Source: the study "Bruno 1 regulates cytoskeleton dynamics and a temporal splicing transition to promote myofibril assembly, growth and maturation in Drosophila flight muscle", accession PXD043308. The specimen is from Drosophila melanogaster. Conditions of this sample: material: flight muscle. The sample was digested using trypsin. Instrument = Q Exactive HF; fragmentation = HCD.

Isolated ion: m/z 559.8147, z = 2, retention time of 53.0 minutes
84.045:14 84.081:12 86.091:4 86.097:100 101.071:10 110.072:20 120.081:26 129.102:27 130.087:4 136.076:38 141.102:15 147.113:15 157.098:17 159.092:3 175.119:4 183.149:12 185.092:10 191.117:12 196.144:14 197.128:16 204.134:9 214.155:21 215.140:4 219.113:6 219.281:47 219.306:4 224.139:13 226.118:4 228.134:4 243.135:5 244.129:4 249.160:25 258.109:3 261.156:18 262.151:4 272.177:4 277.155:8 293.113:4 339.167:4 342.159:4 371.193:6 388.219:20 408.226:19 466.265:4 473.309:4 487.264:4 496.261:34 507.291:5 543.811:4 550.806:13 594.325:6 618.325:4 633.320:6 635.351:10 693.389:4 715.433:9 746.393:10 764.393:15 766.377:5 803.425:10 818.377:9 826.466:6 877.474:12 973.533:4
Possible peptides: {"QLIEQVFNK": 0.99}
Modified residues: none
Precursor error: +1.5 ppm
Explained intensity: 50%
From protein: Hsc70Cb, isoform G (Hsp110, M9MSL3)
Position in protein: 349-357
Species: Drosophila melanogaster
Peak annotations:
mz,ion
84.05,imm(E-H2O)
84.08,imm(K-NH3)
86.10,imm(L/I)
101.07,a(1)
120.08,imm(F)
129.10,y(1)-H2O
130.09,y(1)-NH3
147.11,y(1)
214.16,a(2)
215.14,IE-CO internal
224.14,b(2)-H2O
228.13,QV internal
243.14,IE internal
244.13,y(2)-NH3
258.11,EQ internal
261.16,y(2)
371.19,IEQ internal
408.23,y(3)
466.27,b(4)-H2O
487.26,y(8)-NH3(2+)
507.29,y(4)
550.81,prec-H2O(2+)
594.33,b(5)-H2O
618.33,y(5)-NH3
635.35,y(5)
693.39,b(6)-H2O
746.39,y(6)-H2O
764.39,y(6)
877.47,y(7)
973.53,y(8)-NH3